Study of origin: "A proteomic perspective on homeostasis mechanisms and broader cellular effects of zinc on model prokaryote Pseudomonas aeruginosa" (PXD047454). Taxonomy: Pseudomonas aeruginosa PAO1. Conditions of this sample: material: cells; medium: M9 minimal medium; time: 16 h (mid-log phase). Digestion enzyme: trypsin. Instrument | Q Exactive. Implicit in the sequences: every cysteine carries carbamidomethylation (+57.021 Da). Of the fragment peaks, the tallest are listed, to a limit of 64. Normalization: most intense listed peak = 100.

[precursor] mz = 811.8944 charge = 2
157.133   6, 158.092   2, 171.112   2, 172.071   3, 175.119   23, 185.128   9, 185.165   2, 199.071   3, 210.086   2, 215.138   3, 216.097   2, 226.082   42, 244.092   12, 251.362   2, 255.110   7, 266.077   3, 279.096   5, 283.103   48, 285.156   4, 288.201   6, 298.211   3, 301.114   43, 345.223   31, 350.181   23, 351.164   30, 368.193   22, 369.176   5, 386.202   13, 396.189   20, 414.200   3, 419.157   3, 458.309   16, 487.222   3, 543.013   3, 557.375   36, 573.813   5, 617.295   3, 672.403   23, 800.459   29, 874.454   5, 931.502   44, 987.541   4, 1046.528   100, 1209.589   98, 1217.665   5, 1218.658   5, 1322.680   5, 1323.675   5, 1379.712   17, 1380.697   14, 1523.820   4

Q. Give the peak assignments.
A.
158.092 y1-NH3
171.112 internal GL
172.071 internal NG
175.119 y1
216.097 a2
226.082 b2-H2O
244.092 b2
279.096 internal YD
283.103 b3-H2O
285.156 internal NGL
288.201 y2
301.114 b3
345.223 y3
386.202 a4
396.189 b4-H2O
414.200 b4
458.309 y4
557.375 y5
672.403 y6
800.459 y7
931.502 y8
1046.528 y9
1209.589 y10
1322.680 y11
1323.675 y11 iso1

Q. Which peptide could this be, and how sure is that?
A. {"ENGLYDMQDVLGLR": "high, 99%"}

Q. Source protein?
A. 4-hydroxy-tetrahydrodipicolinate reductase (dapB, P38103), residues 255 to 268.